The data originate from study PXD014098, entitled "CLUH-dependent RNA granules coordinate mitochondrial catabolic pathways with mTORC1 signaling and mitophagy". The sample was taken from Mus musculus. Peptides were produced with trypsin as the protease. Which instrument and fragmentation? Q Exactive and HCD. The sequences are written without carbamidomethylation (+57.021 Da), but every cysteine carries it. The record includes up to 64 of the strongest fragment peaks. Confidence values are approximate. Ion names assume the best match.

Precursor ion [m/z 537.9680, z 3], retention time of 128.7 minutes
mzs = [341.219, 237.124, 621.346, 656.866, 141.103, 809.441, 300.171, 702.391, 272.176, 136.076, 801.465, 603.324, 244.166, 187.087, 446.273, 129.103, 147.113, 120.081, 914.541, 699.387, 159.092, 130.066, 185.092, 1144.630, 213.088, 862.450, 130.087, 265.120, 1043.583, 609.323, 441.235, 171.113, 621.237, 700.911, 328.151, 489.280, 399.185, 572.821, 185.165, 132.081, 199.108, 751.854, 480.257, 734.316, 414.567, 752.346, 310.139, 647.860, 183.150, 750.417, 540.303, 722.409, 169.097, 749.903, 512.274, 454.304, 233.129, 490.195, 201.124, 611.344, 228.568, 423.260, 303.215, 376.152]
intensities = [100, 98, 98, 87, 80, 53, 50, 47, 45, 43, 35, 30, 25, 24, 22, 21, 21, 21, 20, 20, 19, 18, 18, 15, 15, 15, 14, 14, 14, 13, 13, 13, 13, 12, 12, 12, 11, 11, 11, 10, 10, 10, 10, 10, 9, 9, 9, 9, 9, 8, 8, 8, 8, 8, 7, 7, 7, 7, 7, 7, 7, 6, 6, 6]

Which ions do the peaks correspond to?
y1 +K = 147.113, y2 +R = 303.215, y4 +GE = 489.280, y5 +N = 603.324, y6 +V = 702.391, y7 +V = 801.465, y8 +L = 914.541, y9 +E = 1043.583, y10 +T = 1144.630, y10 2+ = 572.821, y11 2+ +P = 621.346, y11 3+ = 414.567, y12 2+ +A = 656.866, y13 2+ +W = 749.903, b2 +LW = 300.171, y1-H2O = 129.103, y1-NH3 = 130.087, y12-H2O 2+ = 647.860, a2 = 272.176, int(PTE-H2O) = 310.139, int(PTE) = 328.151, int(APTE) = 399.185, int(PTEL) = 441.235, int(PTELV) = 540.303, Imm-W = 159.092

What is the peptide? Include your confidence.
LWAPTELVVNGERK (confidence 99%)